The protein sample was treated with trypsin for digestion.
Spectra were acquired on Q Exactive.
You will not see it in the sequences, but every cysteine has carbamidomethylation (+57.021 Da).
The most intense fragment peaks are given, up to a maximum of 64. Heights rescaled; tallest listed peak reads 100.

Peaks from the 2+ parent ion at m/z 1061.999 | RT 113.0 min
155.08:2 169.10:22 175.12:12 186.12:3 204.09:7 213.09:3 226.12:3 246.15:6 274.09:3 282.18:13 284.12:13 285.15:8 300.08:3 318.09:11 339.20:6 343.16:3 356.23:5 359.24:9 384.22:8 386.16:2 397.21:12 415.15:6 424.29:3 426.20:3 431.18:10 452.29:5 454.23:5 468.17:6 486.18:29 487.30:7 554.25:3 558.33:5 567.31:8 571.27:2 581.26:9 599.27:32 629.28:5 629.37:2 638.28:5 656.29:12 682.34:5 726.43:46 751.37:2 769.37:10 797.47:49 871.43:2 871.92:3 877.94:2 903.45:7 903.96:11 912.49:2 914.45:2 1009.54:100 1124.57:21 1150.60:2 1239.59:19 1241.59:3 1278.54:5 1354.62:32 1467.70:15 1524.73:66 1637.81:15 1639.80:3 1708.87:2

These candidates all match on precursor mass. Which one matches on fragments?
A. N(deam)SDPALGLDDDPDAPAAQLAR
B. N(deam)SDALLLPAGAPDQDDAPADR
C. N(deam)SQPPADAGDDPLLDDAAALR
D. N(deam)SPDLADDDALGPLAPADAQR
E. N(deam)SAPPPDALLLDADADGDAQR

Pick A, N(deam)SDPALGLDDDPDAPAAQLAR. The b and y ion matches total 22 for A, 3 for B, 2 for C, 5 for D and 1 for E.

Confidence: 0.99
Interpreted peaks:
internal PA 169.10
y1 175.12
internal DP 213.09
y2 246.15
internal PAL 282.18
internal DPA 284.12
b3-H2O 300.08
b3 318.09
internal PALG 339.20
y3 359.24
internal AAQL 384.22
internal DPAL 397.21
b4 415.15
internal PALGL 452.29
b5-H2O 468.17
b5 486.18
y4 487.30
y5 558.33
internal PALGLD 567.31
a6 571.27
b6-H2O 581.26
b6 599.27
y6 629.37
b7-H2O 638.28
b7 656.29
y7 726.43
b8-H2O 751.37
b8 769.37
y18++ 903.45
y18++ iso1 903.96
y9 912.49
y10 1009.54
y11 1124.57
y12 1239.59
y13 1354.62
y14 1467.70
y15 1524.73
y16 1637.81